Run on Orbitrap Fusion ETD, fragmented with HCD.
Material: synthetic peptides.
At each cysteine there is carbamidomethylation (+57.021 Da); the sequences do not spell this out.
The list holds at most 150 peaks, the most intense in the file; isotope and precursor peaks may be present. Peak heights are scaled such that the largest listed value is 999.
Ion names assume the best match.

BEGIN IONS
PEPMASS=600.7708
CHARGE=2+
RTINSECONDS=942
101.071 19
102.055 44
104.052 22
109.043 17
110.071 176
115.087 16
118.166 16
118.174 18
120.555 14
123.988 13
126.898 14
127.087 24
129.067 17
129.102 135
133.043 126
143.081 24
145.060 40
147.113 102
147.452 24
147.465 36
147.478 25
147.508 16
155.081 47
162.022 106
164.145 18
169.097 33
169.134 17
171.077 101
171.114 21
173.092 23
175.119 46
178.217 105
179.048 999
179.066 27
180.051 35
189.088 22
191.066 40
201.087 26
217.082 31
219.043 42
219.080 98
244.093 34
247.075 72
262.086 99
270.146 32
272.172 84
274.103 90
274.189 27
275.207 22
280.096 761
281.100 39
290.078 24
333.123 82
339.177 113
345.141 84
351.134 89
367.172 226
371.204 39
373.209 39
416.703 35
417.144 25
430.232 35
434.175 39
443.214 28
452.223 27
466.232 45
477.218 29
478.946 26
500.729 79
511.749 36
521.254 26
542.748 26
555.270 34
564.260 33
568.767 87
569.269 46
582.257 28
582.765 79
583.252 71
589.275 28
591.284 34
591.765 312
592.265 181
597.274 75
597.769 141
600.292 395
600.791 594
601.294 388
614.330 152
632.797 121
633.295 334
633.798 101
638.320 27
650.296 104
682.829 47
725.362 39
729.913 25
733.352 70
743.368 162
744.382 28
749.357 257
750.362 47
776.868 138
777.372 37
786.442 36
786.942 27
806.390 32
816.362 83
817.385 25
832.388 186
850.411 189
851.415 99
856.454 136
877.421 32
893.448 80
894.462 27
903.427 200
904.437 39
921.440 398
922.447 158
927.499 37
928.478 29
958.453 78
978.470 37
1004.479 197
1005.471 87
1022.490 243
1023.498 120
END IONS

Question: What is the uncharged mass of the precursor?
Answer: Neutral mass = 2 × (m/z − 1.00728) = 1199.527 Da.

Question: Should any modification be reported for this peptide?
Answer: Negative.

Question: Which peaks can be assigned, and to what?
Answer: 179.048 = y1, 280.096 = y2, 351.134 = y3, 367.172 = b4, 650.296 = b7, 749.357 = b8, 850.411 = b9, 921.440 = b10, 1022.490 = b11, 511.749 = b11^2+, 262.086 = y2-H2O, 333.123 = y3-H2O, 434.175 = y4-H2O, 816.362 = y8-H2O, 832.388 = b9-H2O, 416.703 = b9-H2O^2+, 903.427 = b10-H2O, 452.223 = b10-H2O^2+, 1004.479 = b11-H2O, 339.177 = a4, 893.448 = a10, 591.765 = precursor-H2O^2+, 127.087 = PG-CO internal, 155.081 = PG internal, 173.092 = TA internal, 373.209 = VTAT internal, 555.270 = PGEVTA internal, 102.055 = imm. E, 110.071 = imm. H, 133.043 = imm. C(cam), 180.051 = y1 isotope, 281.100 = y2 isotope, 592.265 = precursor-H2O^2+ isotope, 750.362 = b8 isotope, 851.415 = b9 isotope, 894.462 = a10 isotope, 904.437 = b10-H2O isotope, 922.447 = b10 isotope, 1005.471 = b11-H2O isotope, 1023.498 = b11 isotope

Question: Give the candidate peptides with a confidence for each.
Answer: {"GTAHPGEVTATC": "firm"}

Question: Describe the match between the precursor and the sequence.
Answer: The theoretical value, m/z 600.7693, yields a relative error of +2.5 ppm.

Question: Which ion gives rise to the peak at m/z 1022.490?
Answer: Assignment for m/z 1022.490: b11, i.e. the first 11 residues (GTAHPGEVTAT), charge 1+.

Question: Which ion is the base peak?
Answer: That peak, m/z 179.048, is y1: the last residue (C), charge 1+.